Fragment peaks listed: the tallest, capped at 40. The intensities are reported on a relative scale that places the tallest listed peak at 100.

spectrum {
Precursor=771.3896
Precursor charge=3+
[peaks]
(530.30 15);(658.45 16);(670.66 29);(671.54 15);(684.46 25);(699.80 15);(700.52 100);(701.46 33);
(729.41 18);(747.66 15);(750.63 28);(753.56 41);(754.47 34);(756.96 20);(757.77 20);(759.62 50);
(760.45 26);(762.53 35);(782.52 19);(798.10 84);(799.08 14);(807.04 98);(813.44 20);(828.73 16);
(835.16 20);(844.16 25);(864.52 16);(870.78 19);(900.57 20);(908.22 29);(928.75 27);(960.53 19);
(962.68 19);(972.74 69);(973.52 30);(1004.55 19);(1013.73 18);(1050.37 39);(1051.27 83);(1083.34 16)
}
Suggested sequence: EGTPLQGVDLGETDSLPDVLEK
ID confidence: 90%
Mass error: +1.7 ppm
Matched intensity: 38%
Bond coverage: 7 of 21
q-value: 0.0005
Order taken from the database: E1-L5, G7-V8, D9-D14, P17-V19, L20-K22
Assignments: y6 700.52, y7 813.44, y8 900.57, y16^2 844.16, y17^2 908.22, b8 782.52, b15^2 750.63, b16^2 807.04, b19^2 962.68, b16-18^2 798.10, y6 13C 701.46

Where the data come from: The biological material was derived from Magallana gigas. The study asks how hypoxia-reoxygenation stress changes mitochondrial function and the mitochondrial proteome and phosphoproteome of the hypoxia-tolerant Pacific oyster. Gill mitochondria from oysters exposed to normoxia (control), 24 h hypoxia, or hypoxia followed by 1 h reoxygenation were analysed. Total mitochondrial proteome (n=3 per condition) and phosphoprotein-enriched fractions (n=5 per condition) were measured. Digest: trypsin. The fragment scans are low resolution (about ±0.5 m/z).